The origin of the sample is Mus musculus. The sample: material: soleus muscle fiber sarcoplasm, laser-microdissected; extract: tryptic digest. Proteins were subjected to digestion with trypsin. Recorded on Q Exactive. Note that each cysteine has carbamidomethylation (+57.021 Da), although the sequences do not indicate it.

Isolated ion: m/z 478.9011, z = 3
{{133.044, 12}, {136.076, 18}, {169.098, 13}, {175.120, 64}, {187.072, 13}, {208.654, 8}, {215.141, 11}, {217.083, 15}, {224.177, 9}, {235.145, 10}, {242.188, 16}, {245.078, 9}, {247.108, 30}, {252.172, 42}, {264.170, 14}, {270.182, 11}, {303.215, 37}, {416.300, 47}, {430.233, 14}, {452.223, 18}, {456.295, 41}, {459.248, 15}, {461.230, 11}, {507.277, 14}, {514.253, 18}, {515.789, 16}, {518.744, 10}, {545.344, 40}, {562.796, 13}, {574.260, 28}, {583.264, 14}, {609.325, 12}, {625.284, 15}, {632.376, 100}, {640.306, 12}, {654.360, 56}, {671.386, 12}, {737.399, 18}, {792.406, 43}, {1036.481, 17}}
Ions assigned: 175.120 (y1 +R), 303.215 (y2 +K), 416.300 (y3 +L), 208.654 (y3^2+), 545.344 (y4 +E), 632.376 (y5 +S), 792.406 (y6 +C), 461.230 (y7^2+ +E), 1036.481 (y8 +D), 518.744 (y8^2+), 583.264 (y9^2+ +E), 270.182 (b2 +(+27.99)-KL), 514.253 (b4 +ED), 264.170 (y4-H2O^2+), 452.223 (y7-H2O^2+), 574.260 (y9-H2O^2+), 252.172 (b2-H2O), 625.284 (b5-H2O), 242.188 (a2), 217.083 (internal-SE), 245.078 (internal-ED), 133.044 (imm C(cam))
Likeliest peptide: (+27.99)-KLEDECSELKR [75%]; or K(+27.99)LEDECSELKR [15%]
These differ only in where the modification sits.
Species: Mus musculus